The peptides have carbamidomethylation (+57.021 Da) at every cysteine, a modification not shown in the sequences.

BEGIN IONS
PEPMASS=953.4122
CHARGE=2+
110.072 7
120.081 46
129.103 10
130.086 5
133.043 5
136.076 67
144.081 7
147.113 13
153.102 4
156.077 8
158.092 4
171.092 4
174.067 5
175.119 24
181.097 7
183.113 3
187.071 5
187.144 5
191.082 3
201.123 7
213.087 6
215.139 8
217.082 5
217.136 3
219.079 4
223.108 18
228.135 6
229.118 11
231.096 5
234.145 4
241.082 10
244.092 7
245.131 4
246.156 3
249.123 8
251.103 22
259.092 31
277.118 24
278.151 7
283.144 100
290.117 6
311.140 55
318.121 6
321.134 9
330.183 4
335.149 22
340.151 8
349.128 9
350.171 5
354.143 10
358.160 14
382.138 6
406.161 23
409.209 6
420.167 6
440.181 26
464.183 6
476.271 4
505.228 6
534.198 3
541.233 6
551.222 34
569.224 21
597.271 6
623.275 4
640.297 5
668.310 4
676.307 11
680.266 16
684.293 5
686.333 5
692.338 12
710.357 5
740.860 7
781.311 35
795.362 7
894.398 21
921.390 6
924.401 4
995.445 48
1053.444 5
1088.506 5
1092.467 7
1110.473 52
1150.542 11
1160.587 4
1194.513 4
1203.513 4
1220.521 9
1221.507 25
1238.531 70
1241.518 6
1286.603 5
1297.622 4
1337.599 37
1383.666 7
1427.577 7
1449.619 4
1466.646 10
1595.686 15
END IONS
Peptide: YFEEVQDTLTESECR
Reliability: high
Modified residues: only the fixed ones; Chemical formula: C80H120N20O32S; Calculated mass: 1904.8098 Da; Mass error: +0.0 ppm; Backbone bonds with an ion: 12 of 14; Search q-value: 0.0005
Interpreted peaks: 283.144 is a2; 1238.531 is y10; 136.076 is imm Y; 311.140 is b2; 1110.473 is y9; 995.445 is y8; 120.081 is imm F; 1337.599 is y11; 781.311 is y6; 551.222 is y4; 259.092 is internal EE; 440.181 is b3; 1221.507 is y10-NH3; 277.118 is internal FE; 175.119 is y1; 406.161 is internal FEE; 335.149 is y2; 894.398 is y7; 569.224 is b4; 680.266 is y5; 1595.686 is y13; 358.160 is internal EEV; 229.118 is internal EV; 1466.646 is y12; 241.082 is internal EE-H2O; 1220.521 is y10-H2O; 340.151 is internal EEV-H2O; 249.123 is internal FE-CO; 215.139 is internal TL; 1092.467 is y9-H2O; 201.123 is internal EV-CO; 244.092 is internal QD; 541.233 is a4; 318.121 is y2-NH3; 505.228 is internal FEEV; 228.135 is internal VQ; 213.087 is internal TE-H2O; 187.144 is internal TL-CO; 133.043 is imm C(cam); 231.096 is internal TE; 217.082 is internal DT; 1449.619 is y12-NH3; 158.092 is y1-NH3; 534.198 is y4-NH3

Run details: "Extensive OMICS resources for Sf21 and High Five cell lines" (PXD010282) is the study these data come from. Species listed for the study: Spodoptera frugiperda and Trichoplusia ni. Conditions of this sample: strain: Sf21; material: cells; extract: tryptic peptides, high pH reversed-phase prefractionated; method: MaxQuant Andromeda peak list, HCD FTMS. enzyme=trypsin. The peak lists were processed by MaxQuant, which moves fragments of known charge to their 1+ m/z.